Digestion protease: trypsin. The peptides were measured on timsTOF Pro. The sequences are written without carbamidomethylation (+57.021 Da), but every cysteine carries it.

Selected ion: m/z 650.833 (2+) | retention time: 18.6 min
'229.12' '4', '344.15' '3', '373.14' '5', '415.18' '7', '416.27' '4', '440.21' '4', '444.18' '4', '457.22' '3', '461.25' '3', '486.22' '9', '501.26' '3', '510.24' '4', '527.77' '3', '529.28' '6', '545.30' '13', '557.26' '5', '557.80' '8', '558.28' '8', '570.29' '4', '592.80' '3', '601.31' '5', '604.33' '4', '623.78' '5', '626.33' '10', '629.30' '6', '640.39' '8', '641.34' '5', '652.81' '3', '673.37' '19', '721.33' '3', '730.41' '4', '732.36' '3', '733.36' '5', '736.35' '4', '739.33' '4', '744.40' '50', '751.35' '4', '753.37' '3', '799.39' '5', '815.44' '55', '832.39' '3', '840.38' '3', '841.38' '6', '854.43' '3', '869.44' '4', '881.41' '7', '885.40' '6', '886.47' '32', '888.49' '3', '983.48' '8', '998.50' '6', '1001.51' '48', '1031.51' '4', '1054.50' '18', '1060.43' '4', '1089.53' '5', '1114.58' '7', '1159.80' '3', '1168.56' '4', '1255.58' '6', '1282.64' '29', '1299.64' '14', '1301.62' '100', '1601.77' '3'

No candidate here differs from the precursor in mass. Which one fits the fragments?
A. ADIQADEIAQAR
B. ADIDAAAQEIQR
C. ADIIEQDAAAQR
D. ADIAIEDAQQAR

Best fit: B
The b and y ion matches total 4 for A, 14 for B, 4 for C and 5 for D.

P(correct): 0.99
Interpreted peaks:
m/z 229.12: int(DI)
m/z 344.15: int(DID)
m/z 415.18: b4
m/z 416.27: y3
m/z 486.22: b5
m/z 501.26: y9^2+
m/z 545.30: y4
m/z 557.26: b6
m/z 557.80: y10^2+
m/z 673.37: y5
m/z 739.33: b8-NH3
m/z 744.40: y6
m/z 815.44: y7
m/z 885.40: b9
m/z 886.47: y8
m/z 1001.51: y9
m/z 1114.58: y10